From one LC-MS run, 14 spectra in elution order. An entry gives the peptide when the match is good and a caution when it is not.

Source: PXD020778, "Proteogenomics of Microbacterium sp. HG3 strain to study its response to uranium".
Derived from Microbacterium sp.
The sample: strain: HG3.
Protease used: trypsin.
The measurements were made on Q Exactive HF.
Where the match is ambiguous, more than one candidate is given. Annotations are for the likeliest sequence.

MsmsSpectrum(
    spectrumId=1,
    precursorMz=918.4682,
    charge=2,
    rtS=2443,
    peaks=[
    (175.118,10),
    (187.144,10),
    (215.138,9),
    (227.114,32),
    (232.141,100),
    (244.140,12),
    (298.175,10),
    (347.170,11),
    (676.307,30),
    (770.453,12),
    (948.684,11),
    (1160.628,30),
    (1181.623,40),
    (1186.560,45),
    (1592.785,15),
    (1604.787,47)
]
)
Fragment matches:
175.12	y1 +R
232.14	y2 +G
347.17	y3 +N[Deamidated]
1160.63	y12
1592.79	y16
244.14	b2 +SR
676.31	b6
1604.79	b16
227.11	b2-NH3
187.14	TI-CO internal
215.14	TI internal
Sequence: SRPYGDSVVTGVGTIN[Deamidated]GR 0.90
Formula: C77H126N24O28; Matched intensity: 72%; Measured neutral mass: 1834.922 Da; Order taken from the database: S1-R2, P3-D6, S7-I15

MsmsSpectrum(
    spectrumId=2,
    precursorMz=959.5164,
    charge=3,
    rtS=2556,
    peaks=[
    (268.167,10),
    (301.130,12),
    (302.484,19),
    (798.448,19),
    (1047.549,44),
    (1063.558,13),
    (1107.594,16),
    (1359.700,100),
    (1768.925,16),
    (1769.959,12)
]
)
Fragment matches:
1047.55	y10
1359.70	y13 +PSQ
1768.93	y18
798.45	b7
1107.59	b10 +AHT
268.17	PVA internal
Sequence: RVIVNTDAHTPVAAAPSQPSNAVVAYAR selected as M+1 0.60
Measured neutral mass: 2875.527 Da (M+1 peak)

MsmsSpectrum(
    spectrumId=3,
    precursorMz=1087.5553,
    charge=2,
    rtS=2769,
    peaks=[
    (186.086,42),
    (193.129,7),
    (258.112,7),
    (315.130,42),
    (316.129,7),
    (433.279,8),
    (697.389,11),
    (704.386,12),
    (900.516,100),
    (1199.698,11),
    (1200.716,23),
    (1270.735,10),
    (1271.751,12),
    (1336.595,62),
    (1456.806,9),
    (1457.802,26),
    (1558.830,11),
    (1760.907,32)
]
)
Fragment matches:
433.28	y4
704.39	y7 +GDV
900.52	y9 +PV
1199.70	y12 +ISV
1270.74	y13 +A
1456.81	y15 +GE
186.09	b2 +GQ
315.13	b3 +E
1457.80	y15 M+1
Sequence: GQEVSDTGEAISVPVGDVTKGK selected as M+1 0.90
Formula: C91H153N25O36; Matched intensity: 60%; Measured neutral mass: 2173.096 Da (M+1 peak); Order taken from the database: G1-Q2, V4-T7, G8-E9, I11-V13, P14-V15, G16-V18, T19-K22

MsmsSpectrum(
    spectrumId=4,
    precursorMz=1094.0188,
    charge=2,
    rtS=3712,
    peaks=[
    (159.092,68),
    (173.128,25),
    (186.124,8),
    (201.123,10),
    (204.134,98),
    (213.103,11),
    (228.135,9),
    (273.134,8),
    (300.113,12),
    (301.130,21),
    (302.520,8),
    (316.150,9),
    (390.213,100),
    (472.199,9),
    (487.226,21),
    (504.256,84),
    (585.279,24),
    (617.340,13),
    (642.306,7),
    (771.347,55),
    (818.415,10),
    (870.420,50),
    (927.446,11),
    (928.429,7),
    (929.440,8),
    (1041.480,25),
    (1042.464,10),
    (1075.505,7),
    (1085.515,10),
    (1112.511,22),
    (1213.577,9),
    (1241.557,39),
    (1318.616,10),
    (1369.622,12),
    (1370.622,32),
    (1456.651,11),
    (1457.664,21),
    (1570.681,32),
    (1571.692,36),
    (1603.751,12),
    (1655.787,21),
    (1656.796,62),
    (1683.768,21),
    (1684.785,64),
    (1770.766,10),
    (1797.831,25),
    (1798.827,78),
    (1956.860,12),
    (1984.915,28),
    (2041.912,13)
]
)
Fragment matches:
204.13	y2 +GK
390.21	y3 +W
504.26	y4 +N
617.34	y5 +I
818.42	y7 +SN
1075.51	y9 +EQ
300.11	b2 +C[Pyro-carbamidomethyl]R
472.20	b4 +AT
585.28	b5 +I
642.31	b6 +G
771.35	b7 +E
870.42	b8 +V
927.45	b9 +G
1041.48	b10 +N
1112.51	b11 +A
1241.56	b12 +E
1369.62	b13 +Q
1456.65	b14 +S
1570.68	b15 +N
1683.77	b16 +I
1797.83	b17 +N
186.12	y2-H2O
487.23	y4-NH3
929.44	y8-NH3
1655.79	a16
1085.52	precursor-NH3^2
228.14	NI internal
273.13	NW-CO internal
301.13	NW internal
159.09	imm W
1571.69	b15 M+1
Sequence: C[Pyro-carbamidomethyl]RATIGEVGNAEQSNINWGK 0.75
Measured neutral mass: 2186.023 Da

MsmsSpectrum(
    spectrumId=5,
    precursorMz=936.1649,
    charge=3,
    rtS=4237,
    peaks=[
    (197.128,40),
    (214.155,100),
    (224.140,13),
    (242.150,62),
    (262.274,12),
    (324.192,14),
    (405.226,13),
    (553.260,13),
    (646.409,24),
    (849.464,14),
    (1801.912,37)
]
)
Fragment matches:
405.23	y3 +VMR
646.41	y5 +KI
1801.91	y16
242.15	b2 +QL
224.14	b2-H2O
324.19	b3-NH3
553.26	b6-NH3
214.16	a2
Sequence: QLVDGGVVVHPGPDALQYAQDKIVMR selected as M+1 0.60
Measured neutral mass: 2805.473 Da (M+1 peak)

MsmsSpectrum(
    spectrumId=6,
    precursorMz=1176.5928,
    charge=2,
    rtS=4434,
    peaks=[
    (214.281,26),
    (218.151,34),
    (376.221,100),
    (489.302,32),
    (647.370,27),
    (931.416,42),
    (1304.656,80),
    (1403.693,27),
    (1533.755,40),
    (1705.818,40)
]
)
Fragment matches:
218.15	y2 +AK
376.22	y4 +GT
489.30	y5 +L
647.37	y7 +SA
931.42	b8
1304.66	b11 +LFI
Sequence: TNDVERSELFIVEGDSALGTAK selected as M+1 0.55 or TNEVDRSELFIVEGDSALGTAK selected as M+1 0.30
Different peptides fit this precursor.
Measured neutral mass: 2351.171 Da (M+1 peak)

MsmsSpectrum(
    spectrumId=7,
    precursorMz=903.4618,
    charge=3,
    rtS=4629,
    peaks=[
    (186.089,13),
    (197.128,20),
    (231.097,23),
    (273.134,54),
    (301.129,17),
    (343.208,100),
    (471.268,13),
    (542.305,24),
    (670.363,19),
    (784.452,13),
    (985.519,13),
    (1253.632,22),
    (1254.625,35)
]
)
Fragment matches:
343.21	y3 +PAR
471.27	y4 +Q
542.31	y5 +A
670.36	y6 +Q
1253.63	y12
301.13	b2 +NW
273.13	a2
186.09	GQ internal
197.13	PV internal
1254.63	y12 M+1
Sequence: NWPVLATVGASGQTAGPDNSLQAQPAR selected as M+2 0.55 or NWPVLATVGASGQTAGPDN[Deamidated]SLQAQPAR selected as M+1 0.05
The 1 Da shift has two readings: isotope or deamidation.
Measured neutral mass: 2707.364 Da (M+2 peak)

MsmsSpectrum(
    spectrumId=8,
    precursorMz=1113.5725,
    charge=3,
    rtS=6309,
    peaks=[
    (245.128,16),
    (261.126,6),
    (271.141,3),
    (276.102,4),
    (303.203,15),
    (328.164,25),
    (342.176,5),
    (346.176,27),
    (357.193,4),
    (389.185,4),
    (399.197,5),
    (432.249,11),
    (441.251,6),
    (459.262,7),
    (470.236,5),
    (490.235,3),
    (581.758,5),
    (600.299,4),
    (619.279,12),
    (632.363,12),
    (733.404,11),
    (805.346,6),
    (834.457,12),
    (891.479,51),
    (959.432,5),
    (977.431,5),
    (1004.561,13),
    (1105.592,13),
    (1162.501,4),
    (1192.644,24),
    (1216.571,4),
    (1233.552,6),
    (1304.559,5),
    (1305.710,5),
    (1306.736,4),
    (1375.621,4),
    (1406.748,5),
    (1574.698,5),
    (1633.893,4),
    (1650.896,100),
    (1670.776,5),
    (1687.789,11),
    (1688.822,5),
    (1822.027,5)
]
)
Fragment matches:
303.20	y3 +GVK
432.25	y4 +E
632.36	y6 +SI
733.40	y7 +T
834.46	y8 +T
891.48	y9 +G
1004.56	y10 +L
1105.59	y11 +T
1192.64	y12 +S
1305.71	y13 +L
1406.75	y14 +T
1650.90	y16 +PF
261.13	b2 +LM[Oxidation]
389.19	b3 +Q
490.24	b4 +T
619.28	b5 +E
805.35	b7 +GE
977.43	b9 +TA
1162.50	b12 +GAG
1233.55	b13 +A
1304.56	b14 +A
1375.62	b15 +A
1574.70	b18 +AAG
1687.79	b19 +I
1633.89	y16-NH3
959.43	b9-H2O
1670.78	b19-NH3
245.13	PF internal
271.14	AGAA internal
276.10	M[Oxidation]Q internal
328.16	PFT-H2O internal
346.18	PFT internal
459.26	IPFT internal
Sequence: LM[Oxidation]QTEGETAGAGAAAAAGIPFTLSTLGTTSIEGVK selected as M+1 0.99
Formula: C143H237N37O52S; Matched intensity: 89%; Measured neutral mass: 3337.696 Da (M+1 peak); Order taken from the database: L1-M2, G6-E7, T8-A9, G10-G12, A16-G18, P20-F21, S30-I31, G33-K35

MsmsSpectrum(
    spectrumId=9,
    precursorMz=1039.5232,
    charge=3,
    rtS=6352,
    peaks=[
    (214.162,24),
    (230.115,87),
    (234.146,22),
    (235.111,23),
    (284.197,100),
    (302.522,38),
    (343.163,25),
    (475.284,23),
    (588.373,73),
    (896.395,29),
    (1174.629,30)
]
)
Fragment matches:
234.15	y2 +SK
475.28	y5 +GAI
588.37	y6 +L
1174.63	y11
284.20	b3 +IVA
Sequence: IVAYSQGFDEIRAGAAEYGWN[Deamidated]IDLGAISK selected as M+1 0.35 or IVAYSQGFDEIRAGAAEYGWNIDLGAISK selected as M+2 0.25
The 1 Da shift has two readings: isotope or deamidation.
Measured neutral mass: 3115.548 Da (M+1 peak)

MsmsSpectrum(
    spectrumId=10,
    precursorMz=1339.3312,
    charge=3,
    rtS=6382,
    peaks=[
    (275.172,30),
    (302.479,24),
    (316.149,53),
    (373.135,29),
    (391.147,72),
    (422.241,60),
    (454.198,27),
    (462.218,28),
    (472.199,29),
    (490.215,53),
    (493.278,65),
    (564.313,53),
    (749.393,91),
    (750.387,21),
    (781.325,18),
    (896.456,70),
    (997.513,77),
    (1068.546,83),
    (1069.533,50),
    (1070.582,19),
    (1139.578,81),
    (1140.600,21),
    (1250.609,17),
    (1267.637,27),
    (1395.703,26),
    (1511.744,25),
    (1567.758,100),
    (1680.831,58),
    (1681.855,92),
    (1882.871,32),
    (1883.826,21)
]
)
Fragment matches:
275.17	y2 +QK
422.24	y3 +F
493.28	y4 +A
564.31	y5 +A
749.39	y7 +GQ
896.46	y8 +F
997.51	y9 +T
1068.55	y10 +A
1139.58	y11 +A
1267.64	y12 +Q
1395.70	y13 +Q
1567.76	y15 +GD
1680.83	y16 +L
391.15	b4
490.22	b5 +V
1882.87	b18
1250.61	y12-NH3
373.14	b4-H2O
472.20	b5-H2O
462.22	a5
316.15	SEV internal
Sequence: SSSEVYGAAEDSSLLRETPIAGILGDQQAATFGQAAFQK selected as M+2 0.90
Formula: C174H273N47O62; Matched intensity: 78%; From protein: Glycerol kinase GlpK (glpK, A0ACD4B1M4); Residues: 221-259; Measured neutral mass: 4014.972 Da (M+2 peak); Order taken from the database: S1-E4, Y6-T18, P19-I23, G25-D26, G33-Q34, Q38-K39

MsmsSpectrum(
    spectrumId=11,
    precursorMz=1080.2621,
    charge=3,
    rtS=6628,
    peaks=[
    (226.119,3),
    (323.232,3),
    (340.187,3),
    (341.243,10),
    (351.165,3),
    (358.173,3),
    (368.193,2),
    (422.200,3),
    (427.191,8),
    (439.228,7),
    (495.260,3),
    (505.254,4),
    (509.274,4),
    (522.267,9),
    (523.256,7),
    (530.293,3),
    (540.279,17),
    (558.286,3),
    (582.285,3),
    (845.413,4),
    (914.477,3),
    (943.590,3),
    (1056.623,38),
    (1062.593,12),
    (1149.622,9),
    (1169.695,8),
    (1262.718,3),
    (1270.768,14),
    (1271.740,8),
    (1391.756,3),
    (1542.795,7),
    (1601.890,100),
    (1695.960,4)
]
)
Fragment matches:
1056.62	y9
1169.70	y10 +L
1270.77	y11 +T
1695.96	y16
1542.80	b17
582.29	b7-NH3
914.48	b10-H2O
226.12	GAP internal
Sequence: GSGNLGLVYAKPAEGGAPGASLTLPALSTLWLR selected as M+1 0.60
Measured neutral mass: 3237.764 Da (M+1 peak)

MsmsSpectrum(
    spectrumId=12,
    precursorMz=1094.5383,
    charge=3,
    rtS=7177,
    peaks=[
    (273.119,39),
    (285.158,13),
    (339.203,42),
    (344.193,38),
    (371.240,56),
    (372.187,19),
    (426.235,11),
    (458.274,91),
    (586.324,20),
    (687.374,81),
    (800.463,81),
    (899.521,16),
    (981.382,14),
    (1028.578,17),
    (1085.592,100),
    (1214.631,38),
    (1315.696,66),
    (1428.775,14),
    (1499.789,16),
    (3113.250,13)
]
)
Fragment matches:
371.24	y3 +PVR
458.27	y4 +S
586.32	y5 +Q
687.37	y6 +T
344.19	y6^2
800.46	y7 +I
899.52	y8 +V
1028.58	y9 +E
1085.59	y10 +G
1214.63	y11 +E
1315.70	y12 +T
1428.78	y13 +L
1499.79	y14 +A
285.16	y5-NH3^2
339.20	PIQ internal
426.24	SPIQ internal
Sequence: SATVTN[Deamidated]YDEIDFSPIQALTEGEVITQSPVR 0.65 or SATVTNYDEIDFSPIQALTEGEVITQSPVR selected as M+1 0.15 or SATVTNYDEIDFSPIQ[Deamidated]ALTEGEVITQSPVR 0.10
The 1 Da shift has two readings: isotope or deamidation.
From protein: 3-hydroxyacyl-CoA dehydrogenase (MLI01_19590, A0A4Y4B9V7); Residues: 2-31; Measured neutral mass: 3280.593 Da

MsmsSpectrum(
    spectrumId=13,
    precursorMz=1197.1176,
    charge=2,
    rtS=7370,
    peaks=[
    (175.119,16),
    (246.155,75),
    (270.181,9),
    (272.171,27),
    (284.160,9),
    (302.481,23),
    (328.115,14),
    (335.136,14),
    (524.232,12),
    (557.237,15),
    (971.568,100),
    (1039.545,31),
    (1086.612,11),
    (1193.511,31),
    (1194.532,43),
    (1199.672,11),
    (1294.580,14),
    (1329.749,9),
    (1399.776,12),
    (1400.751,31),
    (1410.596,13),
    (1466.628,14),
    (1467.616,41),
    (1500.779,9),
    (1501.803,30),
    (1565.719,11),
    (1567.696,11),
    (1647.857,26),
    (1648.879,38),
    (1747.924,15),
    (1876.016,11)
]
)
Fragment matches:
175.12	y1 +R
272.17	y2 +P
971.57	y9
1086.61	y10 +D
1199.67	y11 +I
1399.78	y13 +AE
1500.78	y14 +T
1647.86	y15 +F
557.24	b6-H2O
270.18	VAV internal
284.16	PSV internal
Sequence: EGPSFGAVFTAEIDPSVAVFVPR selected as M+1 0.90
Formula: C111H166N26O33; Matched intensity: 33%; Measured neutral mass: 2392.221 Da (M+1 peak); Order taken from the database: E1-V8, A11-E12, P15-V21

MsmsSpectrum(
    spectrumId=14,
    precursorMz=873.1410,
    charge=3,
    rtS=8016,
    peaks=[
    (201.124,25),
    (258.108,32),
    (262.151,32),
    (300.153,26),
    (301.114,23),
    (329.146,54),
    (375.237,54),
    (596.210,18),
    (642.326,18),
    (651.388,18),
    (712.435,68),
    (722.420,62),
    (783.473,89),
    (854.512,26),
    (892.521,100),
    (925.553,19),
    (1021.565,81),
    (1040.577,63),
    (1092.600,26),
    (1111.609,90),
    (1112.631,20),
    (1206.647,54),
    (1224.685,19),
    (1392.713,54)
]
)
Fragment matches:
262.15	y2 +SR
375.24	y3 +L
651.39	y5 +YL
722.42	y6 +A
892.52	y8 +GL
1021.57	y9 +E
1092.60	y10 +A
1206.65	y11 +N
1392.71	y13 +DA
712.44	b6
783.47	b7 +A
854.51	b8 +A
925.55	b9 +A
1040.58	b10 +D
1111.61	b11 +A
1224.69	b12 +I
201.12	LS internal
258.11	AAD internal
300.15	DAI internal
301.11	DAN internal
329.15	AAAD internal
Sequence: RSELLLAAADAIDANAEGLAYLLSR selected as M+1 0.99
Formula: C114H190N32O38; Matched intensity: 95%; Measured neutral mass: 2616.401 Da (M+1 peak); Order taken from the database: R1-L6, D13-A14, G18-L19, Y21-L22, S24-R25